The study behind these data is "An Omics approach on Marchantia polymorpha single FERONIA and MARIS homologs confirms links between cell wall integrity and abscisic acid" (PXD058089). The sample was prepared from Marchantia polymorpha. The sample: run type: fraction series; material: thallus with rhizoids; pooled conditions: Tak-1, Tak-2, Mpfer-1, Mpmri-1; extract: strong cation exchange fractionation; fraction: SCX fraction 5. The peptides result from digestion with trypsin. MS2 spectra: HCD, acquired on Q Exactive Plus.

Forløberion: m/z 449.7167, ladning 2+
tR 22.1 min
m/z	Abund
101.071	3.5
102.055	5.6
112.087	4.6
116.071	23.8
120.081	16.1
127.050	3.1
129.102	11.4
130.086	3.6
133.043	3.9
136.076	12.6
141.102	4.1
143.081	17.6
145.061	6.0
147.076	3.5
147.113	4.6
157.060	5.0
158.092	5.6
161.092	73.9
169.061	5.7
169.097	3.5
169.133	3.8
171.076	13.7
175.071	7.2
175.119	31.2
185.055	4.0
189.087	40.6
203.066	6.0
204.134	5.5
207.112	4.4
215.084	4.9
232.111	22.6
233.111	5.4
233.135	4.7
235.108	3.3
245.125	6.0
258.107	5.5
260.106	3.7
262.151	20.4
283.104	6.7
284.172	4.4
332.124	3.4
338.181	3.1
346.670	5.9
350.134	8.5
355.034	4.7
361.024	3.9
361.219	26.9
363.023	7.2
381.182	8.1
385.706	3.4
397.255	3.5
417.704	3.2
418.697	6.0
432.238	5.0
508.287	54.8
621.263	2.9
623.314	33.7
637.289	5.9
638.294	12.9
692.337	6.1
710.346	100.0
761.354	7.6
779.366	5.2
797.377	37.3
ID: TSSDFVSR (0.99)
Modified residues: none; Elemental formula: C37H59N11O15; Calculated mass: 897.4192 Da; Backbone bonds with an ion: 7 of 7; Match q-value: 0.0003; Protein match: 7,8-dihydroneopterin aldolase (MARPO_0109s0052, A0A2R6WCQ3); Precursor neutral mass: 897.419 Da; Order not shown by the fragments: none
Explained peaks: 175.12 = y1, 262.15 = y2, 361.22 = y3, 508.29 = y4, 623.31 = y5, 710.35 = y6, 797.38 = y7, 189.09 = b2, 158.09 = y1-NH3, 245.13 = y2-NH3, 692.34 = y6-H2O, 346.67 = y6-H2O^2+, 779.37 = y7-H2O, 171.08 = b2-H2O, 258.11 = b3-H2O, 161.09 = a2, 147.08 = internal SS-CO, 157.06 = internal SS-H2O, 175.07 = internal SS, 185.06 = internal SD-H2O, 203.07 = internal SD, 332.12 = internal SDF-H2O, 350.13 = internal SDF, 112.09 = imm. R-NH3, 120.08 = imm. F